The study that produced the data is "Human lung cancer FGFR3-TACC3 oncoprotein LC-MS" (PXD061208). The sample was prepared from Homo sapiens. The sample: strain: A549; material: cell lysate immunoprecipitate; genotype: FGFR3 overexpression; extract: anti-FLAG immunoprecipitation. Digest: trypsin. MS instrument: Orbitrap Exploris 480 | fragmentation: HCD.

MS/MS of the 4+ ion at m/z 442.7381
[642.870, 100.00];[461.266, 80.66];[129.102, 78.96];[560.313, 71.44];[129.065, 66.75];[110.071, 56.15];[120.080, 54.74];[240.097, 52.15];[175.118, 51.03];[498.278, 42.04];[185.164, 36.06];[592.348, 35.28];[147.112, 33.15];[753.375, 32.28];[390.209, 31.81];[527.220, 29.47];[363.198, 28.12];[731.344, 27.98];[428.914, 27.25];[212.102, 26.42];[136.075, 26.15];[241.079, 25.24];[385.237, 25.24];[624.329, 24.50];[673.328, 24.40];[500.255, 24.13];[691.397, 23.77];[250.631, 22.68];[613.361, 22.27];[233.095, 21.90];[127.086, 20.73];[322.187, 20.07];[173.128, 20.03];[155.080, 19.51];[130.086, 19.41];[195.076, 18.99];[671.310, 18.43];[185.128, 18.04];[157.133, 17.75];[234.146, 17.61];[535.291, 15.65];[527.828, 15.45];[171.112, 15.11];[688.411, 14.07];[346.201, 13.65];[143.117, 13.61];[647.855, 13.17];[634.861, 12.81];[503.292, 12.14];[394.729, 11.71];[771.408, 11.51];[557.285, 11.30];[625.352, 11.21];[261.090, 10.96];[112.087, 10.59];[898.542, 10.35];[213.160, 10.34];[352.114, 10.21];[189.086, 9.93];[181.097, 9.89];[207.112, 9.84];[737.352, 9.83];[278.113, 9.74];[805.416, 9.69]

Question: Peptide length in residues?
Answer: It contains 15 residues.

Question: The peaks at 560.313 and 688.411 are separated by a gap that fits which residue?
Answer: Difference 128.098, in line with lysine (K) (residue mass 128.095).

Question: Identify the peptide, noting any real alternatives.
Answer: {"EQEPTERPLKGIQSR": "99%"}

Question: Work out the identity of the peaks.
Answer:
- 112.087: imm(R-NH3)
- 175.118: y1+
- 240.097: b2-H2O+
- 241.079: b2-NH3+
- 346.201: y12++++
- 390.209: y3+
- 428.914: y11+++
- 461.266: y12+++
- 503.292: y4+
- 527.828: y9++
- 560.313: y5+
- 592.348: y10++
- 642.870: y11++
- 688.411: y6+
- 691.397: y12++
- 898.542: y8+